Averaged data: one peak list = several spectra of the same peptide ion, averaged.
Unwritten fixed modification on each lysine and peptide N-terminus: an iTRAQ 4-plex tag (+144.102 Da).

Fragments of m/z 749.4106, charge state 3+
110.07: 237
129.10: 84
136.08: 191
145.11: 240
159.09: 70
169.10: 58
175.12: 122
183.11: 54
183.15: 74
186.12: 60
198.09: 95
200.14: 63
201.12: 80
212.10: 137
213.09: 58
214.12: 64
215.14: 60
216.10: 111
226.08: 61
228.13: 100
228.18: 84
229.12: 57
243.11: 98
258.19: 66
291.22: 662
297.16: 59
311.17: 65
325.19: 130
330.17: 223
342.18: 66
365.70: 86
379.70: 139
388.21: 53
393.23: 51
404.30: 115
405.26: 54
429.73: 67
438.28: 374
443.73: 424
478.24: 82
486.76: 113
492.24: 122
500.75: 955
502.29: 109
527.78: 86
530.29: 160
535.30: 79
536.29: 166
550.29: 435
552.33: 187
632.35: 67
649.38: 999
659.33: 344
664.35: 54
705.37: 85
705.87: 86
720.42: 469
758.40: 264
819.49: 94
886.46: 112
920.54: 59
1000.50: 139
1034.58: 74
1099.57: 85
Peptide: TFHEVQNVLNTVAPNFK
Match probability: 99%
Other possibilities: none
Elemental formula: C97[13C]6H160N26[15N]2O28
Theoretical neutral mass: 2245.2099 Da
Backbone bonds with an ion: 15 of 16
Peaks accounted for: y_1 +K = 291.22 | y_2 +F = 438.28 | y_3 +N = 552.33 | y_4 +P = 649.38 | y_4 2+ = 325.19 | y_5 +A = 720.42 | y_6 +V = 819.49 | y_7 +T = 920.54 | y_8 +N = 1034.58 | b_2 +TF = 393.23 | b_3 +H = 530.29 | b_4 +E = 659.33 | b_4 2+ = 330.17 | b_5 +V = 758.40 | b_5 2+ = 379.70 | b_6 +Q = 886.46 | b_6 2+ = 443.73 | b_7 +N = 1000.50 | b_7 2+ = 500.75 | b_8 +V = 1099.57 | b_8 2+ = 550.29 | y_3-NH3 = 535.30 | y_4-NH3 = 632.35 | b_7-NH3 2+ = 492.24 | b_11-H2O 2+ = 705.37 | a_3 = 502.29 | int. AP = 169.10 | int. TV-H2O = 183.11 | int. NV-CO = 186.12 | int. NT-H2O = 198.09 | int. VQ-CO = 200.14 | int. TV = 201.12 | int. PN = 212.10 | int. NV = 214.12 | int. NT = 216.10 | int. VQ = 228.13 | int. EV = 229.12 | int. QN = 243.11 | int. VQN = 342.18 | Imm-H = 110.07 | intact tag = 145.11 | b_11-H2O 2+ iso1 = 705.87

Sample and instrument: Sample from Plasmodium falciparum. For these spectra the fragmentation method was HCD.